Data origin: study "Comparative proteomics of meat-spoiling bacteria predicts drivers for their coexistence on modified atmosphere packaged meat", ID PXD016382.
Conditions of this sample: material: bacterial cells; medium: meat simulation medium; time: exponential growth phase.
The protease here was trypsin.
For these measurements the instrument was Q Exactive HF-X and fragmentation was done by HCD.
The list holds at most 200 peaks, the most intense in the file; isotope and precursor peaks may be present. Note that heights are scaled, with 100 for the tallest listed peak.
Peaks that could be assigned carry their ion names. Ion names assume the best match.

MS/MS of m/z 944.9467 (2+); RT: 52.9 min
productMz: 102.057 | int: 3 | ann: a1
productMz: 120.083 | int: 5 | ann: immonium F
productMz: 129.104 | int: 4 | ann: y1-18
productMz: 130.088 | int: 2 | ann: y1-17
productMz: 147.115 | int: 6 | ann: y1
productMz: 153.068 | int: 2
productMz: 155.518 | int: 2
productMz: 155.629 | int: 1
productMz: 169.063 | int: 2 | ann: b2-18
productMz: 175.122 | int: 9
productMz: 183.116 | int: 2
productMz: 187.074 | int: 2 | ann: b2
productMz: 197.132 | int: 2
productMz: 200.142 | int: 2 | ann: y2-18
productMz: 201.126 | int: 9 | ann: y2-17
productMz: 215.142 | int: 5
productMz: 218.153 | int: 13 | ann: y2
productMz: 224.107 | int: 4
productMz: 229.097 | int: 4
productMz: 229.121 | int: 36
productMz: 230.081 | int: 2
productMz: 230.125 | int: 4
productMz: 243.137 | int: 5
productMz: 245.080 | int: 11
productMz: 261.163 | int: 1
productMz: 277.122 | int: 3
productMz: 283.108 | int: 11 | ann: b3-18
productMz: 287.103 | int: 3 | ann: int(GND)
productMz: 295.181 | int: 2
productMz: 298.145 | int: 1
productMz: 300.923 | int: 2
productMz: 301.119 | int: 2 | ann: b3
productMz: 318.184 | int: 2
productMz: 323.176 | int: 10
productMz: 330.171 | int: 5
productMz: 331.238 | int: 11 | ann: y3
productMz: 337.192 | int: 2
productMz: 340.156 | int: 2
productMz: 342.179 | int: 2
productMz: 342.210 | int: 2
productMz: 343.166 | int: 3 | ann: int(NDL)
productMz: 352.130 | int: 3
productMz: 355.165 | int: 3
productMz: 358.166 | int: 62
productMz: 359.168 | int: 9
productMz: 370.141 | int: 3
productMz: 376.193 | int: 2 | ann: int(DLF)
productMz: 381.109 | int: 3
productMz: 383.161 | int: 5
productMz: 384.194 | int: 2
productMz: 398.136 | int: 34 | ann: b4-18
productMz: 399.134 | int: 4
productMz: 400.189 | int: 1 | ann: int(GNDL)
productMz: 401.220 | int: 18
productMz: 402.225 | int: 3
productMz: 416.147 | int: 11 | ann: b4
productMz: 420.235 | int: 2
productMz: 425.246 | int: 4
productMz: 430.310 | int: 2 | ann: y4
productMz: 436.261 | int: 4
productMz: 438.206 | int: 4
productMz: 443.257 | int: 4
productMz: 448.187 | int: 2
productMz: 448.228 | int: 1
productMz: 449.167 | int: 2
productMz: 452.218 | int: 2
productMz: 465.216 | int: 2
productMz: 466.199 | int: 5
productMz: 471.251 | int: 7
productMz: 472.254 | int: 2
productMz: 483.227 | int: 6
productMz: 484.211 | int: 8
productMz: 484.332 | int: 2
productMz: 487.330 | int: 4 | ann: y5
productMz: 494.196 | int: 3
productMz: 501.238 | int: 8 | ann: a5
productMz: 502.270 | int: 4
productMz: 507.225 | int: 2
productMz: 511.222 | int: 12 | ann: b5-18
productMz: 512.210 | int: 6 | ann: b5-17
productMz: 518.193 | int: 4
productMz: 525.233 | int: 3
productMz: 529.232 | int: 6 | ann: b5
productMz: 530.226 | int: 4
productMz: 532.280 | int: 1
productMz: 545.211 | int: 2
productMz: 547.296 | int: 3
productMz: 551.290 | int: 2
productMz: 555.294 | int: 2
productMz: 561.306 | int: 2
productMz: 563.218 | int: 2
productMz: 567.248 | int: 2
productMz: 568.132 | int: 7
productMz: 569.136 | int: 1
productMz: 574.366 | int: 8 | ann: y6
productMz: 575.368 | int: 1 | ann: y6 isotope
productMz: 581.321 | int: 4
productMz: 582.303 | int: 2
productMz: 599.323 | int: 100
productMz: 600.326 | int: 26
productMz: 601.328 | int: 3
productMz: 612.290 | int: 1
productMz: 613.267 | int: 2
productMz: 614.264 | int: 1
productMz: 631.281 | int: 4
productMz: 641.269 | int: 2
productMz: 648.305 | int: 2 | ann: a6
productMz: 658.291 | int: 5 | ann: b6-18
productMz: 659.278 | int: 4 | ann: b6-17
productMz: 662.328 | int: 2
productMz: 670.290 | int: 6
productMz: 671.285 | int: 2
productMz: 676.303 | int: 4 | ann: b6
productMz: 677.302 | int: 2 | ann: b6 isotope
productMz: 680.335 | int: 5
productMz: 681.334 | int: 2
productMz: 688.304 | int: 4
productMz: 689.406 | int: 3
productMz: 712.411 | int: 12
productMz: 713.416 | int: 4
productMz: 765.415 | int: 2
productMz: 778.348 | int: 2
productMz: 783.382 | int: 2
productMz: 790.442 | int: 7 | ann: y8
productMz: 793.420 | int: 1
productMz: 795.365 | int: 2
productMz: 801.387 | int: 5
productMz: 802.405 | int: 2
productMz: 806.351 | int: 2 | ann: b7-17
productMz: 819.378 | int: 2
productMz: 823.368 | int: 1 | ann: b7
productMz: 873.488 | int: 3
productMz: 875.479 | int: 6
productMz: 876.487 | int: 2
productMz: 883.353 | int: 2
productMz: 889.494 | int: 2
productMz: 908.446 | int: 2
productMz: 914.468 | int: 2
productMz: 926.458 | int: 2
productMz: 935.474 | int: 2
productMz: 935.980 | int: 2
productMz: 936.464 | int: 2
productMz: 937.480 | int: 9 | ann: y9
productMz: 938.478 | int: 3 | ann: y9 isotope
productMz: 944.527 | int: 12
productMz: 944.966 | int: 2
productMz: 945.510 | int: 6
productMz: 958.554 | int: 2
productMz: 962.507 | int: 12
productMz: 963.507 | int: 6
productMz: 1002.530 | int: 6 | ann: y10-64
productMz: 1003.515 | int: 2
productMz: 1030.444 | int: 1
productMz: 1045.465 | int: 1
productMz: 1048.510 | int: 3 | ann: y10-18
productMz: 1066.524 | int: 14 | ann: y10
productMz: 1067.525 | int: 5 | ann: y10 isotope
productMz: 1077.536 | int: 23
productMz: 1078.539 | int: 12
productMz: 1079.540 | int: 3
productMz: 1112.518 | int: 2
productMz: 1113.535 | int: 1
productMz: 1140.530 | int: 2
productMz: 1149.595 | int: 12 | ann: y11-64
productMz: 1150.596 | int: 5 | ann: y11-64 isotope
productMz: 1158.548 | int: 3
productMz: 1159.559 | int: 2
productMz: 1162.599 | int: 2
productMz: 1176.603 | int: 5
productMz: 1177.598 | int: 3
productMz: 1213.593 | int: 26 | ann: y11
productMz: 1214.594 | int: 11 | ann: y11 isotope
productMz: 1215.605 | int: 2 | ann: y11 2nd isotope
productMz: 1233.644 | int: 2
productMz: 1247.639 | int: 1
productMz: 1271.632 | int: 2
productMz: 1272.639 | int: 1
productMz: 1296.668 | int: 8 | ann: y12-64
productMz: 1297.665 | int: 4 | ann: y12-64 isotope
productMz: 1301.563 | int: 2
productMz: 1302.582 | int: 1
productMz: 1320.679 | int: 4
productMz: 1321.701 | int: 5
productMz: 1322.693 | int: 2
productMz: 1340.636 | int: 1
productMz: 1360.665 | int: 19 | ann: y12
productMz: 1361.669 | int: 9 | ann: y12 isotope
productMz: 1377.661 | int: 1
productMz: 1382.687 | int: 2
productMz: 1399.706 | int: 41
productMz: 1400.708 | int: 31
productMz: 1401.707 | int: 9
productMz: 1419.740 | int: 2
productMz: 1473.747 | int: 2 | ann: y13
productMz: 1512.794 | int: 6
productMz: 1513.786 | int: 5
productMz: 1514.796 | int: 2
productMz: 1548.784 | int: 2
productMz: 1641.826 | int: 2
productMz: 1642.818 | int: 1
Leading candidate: EGNDLFFEM(+15.99)TDSGVIAK
Assignment confidence: high
Formula: C82H125N19O30S; Theoretical neutral mass: 1887.8560 Da; Explained intensity: 30%; From protein: ATP synthase subunit beta (atpD, A0A2X0QPK8); Residues: 197-213; Observed mass: 1887.879 Da; Residues the ladder does not order: E1-G2, T10-D11